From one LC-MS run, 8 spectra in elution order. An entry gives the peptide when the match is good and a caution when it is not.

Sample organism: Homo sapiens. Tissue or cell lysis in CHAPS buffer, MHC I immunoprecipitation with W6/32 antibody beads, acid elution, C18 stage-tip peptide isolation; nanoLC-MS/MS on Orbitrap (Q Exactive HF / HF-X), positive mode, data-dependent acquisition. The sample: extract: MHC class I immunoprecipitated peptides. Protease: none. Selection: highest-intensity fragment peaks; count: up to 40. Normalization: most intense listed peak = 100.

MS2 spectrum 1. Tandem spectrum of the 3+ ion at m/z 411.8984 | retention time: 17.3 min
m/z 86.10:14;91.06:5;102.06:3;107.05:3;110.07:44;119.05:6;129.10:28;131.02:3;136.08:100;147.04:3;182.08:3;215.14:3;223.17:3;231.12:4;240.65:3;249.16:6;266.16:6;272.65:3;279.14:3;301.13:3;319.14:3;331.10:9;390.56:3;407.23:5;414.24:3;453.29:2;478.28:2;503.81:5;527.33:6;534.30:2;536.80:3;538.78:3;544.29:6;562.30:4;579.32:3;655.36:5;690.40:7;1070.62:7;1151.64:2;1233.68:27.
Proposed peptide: YLREKHKIM(+15.99) (prob. 99%)
Calculated monoisotopic mass: 1232.6700 Da
Interpreted peaks: 86.10: immonium L/I | 102.06: immonium E | 110.07: immonium H | 136.08: immonium Y | 215.14: y2-CH4SO | 240.65: y4-CH4SO(2+) | 249.16: a2 | 266.16: int KH | 272.65: y4(2+) | 279.14: y2 | 390.56: prec-CH4SO(3+) | 407.23: y3 | 478.28: b7(2+) | 527.33: int LREK | 534.30: a4 | 544.29: y4 | 562.30: b4 | 655.36: y5-NH3 | 690.40: b5 | 1070.62: y8 | 1233.68: prec

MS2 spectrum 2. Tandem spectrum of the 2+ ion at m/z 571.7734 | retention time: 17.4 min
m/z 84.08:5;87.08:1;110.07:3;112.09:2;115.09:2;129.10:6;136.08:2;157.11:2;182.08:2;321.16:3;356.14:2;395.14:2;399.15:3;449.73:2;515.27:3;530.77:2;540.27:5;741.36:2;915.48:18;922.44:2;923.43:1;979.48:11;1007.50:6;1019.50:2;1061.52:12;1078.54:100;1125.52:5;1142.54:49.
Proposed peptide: RSAGM(+15.99)NTARY (prob. 60%); else something unlisted (prob. 40%)
Interpreted peaks: 112.09: immonium R-NH3 | 136.08: immonium Y | 182.08: y1 | 321.16: y2-NH3 | 741.36: b8-CH4SO | 922.44: y9-CH4SO | 1142.54: prec

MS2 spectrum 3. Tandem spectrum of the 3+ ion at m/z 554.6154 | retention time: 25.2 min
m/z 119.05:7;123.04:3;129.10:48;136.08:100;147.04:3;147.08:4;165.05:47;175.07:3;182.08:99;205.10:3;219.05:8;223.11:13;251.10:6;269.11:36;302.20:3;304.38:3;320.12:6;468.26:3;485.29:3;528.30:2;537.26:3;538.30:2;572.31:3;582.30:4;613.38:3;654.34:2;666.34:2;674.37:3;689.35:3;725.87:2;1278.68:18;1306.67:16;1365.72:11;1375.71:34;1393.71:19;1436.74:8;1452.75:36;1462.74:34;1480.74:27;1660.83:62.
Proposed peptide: RIQSKTERGSYSSY (prob. 90%)
Calculated monoisotopic mass: 1660.8169 Da
Interpreted peaks: 136.08: immonium Y | 147.08: int SS-CO | 175.07: int SS | 182.08: y1 | 251.10: y2-H2O | 269.11: y2 | 468.26: b4-NH3 | 485.29: b4 | 572.31: b10(2+) | 613.38: b5 | 1278.68: a11 | 1306.67: b11 | 1365.72: a12 | 1375.71: b12-H2O | 1393.71: b12 | 1452.75: a13 | 1462.74: b13-H2O | 1480.74: b13

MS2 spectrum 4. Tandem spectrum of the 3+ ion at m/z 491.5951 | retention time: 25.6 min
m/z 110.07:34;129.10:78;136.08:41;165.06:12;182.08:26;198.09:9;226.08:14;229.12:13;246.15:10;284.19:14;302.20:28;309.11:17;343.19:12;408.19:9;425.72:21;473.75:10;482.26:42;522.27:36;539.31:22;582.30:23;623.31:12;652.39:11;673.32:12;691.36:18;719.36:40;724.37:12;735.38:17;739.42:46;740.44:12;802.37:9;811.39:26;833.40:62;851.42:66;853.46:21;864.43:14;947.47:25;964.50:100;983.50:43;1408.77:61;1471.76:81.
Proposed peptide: RLFKEGKERM(+15.99)Y (prob. 60%); else something unlisted (prob. 40%)
Interpreted peaks: 136.08: immonium Y | 182.08: y1 | 735.38: y6-CH4SO

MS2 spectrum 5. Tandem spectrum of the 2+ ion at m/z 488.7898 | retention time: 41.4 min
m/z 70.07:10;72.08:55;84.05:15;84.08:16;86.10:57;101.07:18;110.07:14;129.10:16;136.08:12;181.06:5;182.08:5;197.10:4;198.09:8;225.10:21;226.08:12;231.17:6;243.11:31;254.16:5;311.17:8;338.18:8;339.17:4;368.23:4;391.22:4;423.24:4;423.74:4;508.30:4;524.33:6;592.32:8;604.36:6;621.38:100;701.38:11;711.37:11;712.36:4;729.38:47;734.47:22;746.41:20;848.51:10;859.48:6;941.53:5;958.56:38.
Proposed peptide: QNIPRHVL (prob. 99%)
Calculated monoisotopic mass: 975.5614 Da
Interpreted peaks: 70.07: immonium P | 72.08: immonium V | 84.05: immonium Q-NH3 | 86.10: immonium L/I | 101.07: a1 | 110.07: immonium H | 225.10: b2-H2O | 226.08: b2-NH3 | 231.17: y2 | 243.11: b2 | 254.16: int PR | 338.18: b3-H2O | 339.17: b3-NH3 | 368.23: y3 | 391.22: int PRH | 423.24: b7(2+) | 524.33: y4 | 592.32: b5-NH3 | 604.36: y5-NH3 | 621.38: y5 | 729.38: b6-NH3 | 734.47: y6 | 746.41: b6 | 848.51: y7

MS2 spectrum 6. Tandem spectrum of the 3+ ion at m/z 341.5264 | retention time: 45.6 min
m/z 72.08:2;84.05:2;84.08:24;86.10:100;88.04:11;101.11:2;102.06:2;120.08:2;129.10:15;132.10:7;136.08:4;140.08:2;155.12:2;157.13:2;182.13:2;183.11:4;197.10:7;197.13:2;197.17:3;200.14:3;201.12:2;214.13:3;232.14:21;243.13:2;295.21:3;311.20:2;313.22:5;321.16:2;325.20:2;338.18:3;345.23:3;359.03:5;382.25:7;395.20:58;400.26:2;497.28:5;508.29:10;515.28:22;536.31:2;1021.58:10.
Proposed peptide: KALSDLGRY (prob. 99%)
Calculated monoisotopic mass: 1021.5556 Da
Interpreted peaks: 84.08: immonium K-NH3 | 86.10: immonium L/I | 88.04: immonium D | 101.11: a1 | 136.08: immonium Y | 182.13: b2-H2O | 183.11: b2-NH3 | 200.14: b2 | 201.12: int LS | 214.13: int GR | 295.21: b3-H2O | 313.22: b3 | 321.16: y2-NH3 | 338.18: y2 | 382.25: b4-H2O | 395.20: y3 | 400.26: b4 | 497.28: b5-H2O | 508.29: y4 | 515.28: b5

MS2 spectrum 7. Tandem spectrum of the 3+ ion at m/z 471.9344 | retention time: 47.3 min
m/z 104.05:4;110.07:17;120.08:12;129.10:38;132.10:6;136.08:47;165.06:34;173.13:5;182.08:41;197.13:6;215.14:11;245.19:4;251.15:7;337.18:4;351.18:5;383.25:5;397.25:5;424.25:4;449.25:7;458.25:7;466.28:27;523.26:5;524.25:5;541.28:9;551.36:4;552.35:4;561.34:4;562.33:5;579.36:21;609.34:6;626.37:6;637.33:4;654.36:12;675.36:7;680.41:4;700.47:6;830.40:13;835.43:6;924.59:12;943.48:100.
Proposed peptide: KSLHLPKNNSLY (prob. 90%)
Calculated monoisotopic mass: 1412.7776 Da
Interpreted peaks: 110.07: immonium H | 136.08: immonium Y | 182.08: y1 | 449.25: b4-NH3 | 466.28: b4 | 541.28: int PKNNS | 561.34: b5-H2O | 562.33: b5-NH3 | 579.36: b5 | 654.36: int PKNNSL | 835.43: y7

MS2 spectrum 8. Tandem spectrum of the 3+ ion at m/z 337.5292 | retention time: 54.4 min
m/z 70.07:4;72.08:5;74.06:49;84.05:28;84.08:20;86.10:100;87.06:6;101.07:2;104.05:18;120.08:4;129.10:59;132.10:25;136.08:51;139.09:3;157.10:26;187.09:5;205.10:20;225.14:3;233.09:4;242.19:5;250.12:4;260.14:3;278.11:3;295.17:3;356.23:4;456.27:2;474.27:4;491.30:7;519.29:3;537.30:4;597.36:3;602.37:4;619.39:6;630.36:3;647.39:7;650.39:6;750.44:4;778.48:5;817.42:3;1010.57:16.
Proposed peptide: TMKLKNYL (prob. 99%)
Calculated monoisotopic mass: 1009.5630 Da
Interpreted peaks: 74.06: a1 | 84.08: immonium K-NH3 | 86.10: immonium L/I | 87.06: immonium N | 104.05: immonium M | 132.10: y1 | 136.08: immonium Y | 205.10: a2 | 233.09: b2 | 242.19: int KL | 250.12: int NY-CO | 260.14: int MK | 278.11: int NY | 295.17: y2 | 356.23: int LKN | 456.27: b4-H2O | 474.27: b4 | 519.29: y4-H2O | 537.30: y4 | 602.37: b5 | 650.39: y5 | 778.48: y6 | 1010.57: prec